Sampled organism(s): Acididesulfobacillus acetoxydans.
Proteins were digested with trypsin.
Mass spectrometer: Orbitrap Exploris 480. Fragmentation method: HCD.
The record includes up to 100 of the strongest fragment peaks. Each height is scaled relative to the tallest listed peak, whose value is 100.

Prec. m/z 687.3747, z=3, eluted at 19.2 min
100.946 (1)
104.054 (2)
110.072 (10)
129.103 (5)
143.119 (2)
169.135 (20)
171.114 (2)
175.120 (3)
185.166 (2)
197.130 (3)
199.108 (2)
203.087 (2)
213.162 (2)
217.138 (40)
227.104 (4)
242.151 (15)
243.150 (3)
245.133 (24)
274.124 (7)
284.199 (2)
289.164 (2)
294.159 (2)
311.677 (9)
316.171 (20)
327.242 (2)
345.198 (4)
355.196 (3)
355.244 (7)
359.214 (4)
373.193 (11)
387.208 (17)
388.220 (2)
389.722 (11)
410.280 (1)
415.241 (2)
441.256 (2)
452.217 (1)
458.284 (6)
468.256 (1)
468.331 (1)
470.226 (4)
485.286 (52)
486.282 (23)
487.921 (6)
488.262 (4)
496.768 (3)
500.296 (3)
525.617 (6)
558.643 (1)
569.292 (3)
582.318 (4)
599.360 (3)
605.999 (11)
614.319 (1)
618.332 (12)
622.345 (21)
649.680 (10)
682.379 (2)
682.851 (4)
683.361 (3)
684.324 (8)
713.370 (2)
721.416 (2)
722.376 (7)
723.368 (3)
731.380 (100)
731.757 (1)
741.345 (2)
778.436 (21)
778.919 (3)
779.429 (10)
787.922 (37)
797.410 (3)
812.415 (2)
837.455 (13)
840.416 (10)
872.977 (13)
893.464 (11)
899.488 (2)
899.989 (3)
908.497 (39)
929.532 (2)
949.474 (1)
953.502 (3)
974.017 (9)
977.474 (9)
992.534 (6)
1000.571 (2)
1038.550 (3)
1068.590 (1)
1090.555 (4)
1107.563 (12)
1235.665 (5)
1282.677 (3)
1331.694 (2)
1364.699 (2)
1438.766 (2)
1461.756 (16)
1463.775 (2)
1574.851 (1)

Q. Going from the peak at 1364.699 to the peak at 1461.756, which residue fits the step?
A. That is a gap of 97.057, so it matches proline (P) (residue mass 97.053).

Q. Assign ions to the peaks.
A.
y1 +R 175.120
y2 +N 289.164
y4 +PV 485.286
y4^2 243.150
y5 +H 622.345
y5^2 311.677
y6 +V 721.416
y7 +G 778.436
y7^2 389.722
y8 +D 893.464
y9 +V 992.534
y9^2 496.768
y10 +D 1107.563
y11 +K 1235.665
y11^2 618.332
y12 +E 1364.699
y12^2 682.851
y13 +P 1461.756
y13^2 731.380
y14 +L 1574.851
y14^2 787.922
y15^2 +V 837.455
y16^2 +A 872.977
y16^3 582.318
y17^2 +A 908.497
y17^3 605.999
y18^2 +M 974.017
y18^3 649.680
b2 +IM 245.133
b3 +A 316.171
b4 +A 387.208
b5 +V 486.282
b6 +L 599.360
b10 1068.590
b12 +VD 1282.677
b14 +GV 1438.766
y4-NH3 468.256
y9-NH3^2 488.262
y13-H2O^2 722.376
y14-H2O^2 778.919
y17-H2O^2 899.488
y17-NH3^2 899.989
a2 217.138
a4 359.214
a5 458.284
int AV-CO 143.119
int PV-CO 169.135
int AV 171.114
int VL-CO 185.166
int PV 197.130
int PE-CO 199.108
int MA 203.087
int VL 213.162
int PE 227.104
int AAV 242.151
int MAA 274.124
int AVL 284.199
int GVH 294.159
int MAAV 373.193
int PEKD 470.226
int PEKDVD 684.324
imm. M 104.054
imm. H 110.072

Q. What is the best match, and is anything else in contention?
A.
1. IMAAVLPEKDVDGVHPVNR: 0.99